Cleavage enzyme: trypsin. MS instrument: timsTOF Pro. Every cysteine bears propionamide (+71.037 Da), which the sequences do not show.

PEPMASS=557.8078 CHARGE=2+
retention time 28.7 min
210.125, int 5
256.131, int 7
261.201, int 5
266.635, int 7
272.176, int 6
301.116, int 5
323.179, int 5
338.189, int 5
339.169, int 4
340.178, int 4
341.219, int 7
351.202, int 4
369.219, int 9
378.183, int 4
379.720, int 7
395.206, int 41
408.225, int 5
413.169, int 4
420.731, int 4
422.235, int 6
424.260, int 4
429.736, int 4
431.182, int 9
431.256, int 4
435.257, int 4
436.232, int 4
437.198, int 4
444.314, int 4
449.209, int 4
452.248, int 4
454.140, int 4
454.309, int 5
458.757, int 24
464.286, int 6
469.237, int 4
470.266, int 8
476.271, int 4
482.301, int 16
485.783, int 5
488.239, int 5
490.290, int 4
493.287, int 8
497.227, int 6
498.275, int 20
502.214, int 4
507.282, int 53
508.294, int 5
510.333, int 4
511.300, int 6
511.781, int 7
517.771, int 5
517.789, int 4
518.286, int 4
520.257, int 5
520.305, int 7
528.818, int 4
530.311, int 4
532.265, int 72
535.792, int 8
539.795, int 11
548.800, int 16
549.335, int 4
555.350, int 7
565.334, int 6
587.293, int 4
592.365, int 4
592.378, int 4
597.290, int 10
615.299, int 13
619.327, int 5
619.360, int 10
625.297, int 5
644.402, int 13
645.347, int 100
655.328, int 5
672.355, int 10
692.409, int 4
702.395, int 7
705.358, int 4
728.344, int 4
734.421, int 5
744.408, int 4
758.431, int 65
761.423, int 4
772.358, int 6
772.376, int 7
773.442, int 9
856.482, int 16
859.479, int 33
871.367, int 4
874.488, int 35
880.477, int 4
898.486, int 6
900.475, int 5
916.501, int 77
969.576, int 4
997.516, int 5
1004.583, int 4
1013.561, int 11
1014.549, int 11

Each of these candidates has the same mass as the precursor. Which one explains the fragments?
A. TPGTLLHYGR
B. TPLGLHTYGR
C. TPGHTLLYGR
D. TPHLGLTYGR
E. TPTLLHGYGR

A, sequence TPGTLLHYGR. A count of matched b and y ions gives 13 for A, 8 for B, 8 for C, 6 for D and 6 for E.

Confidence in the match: high
Fragment matches: {"b3+": 256.131, "y5++": 323.179, "b4-H2O+": 339.169, "y3-NH3+": 378.183, "y6++": 379.720, "y3+": 395.206, "b5-H2O+": 452.248, "y8++": 458.757, "b5+": 470.266, "internal-PGTLL": 482.301, "y9-H2O++": 498.275, "y9++": 507.282, "y4+": 532.265, "precursor-H2O++": 548.800, "b6-H2O+": 565.334, "internal-PGTLLH": 619.360, "y5+": 645.347, "b7-H2O+": 702.395, "y6+": 758.431, "y7+": 859.479, "y8-H2O+": 898.486, "y8+": 916.501, "y9+": 1013.561}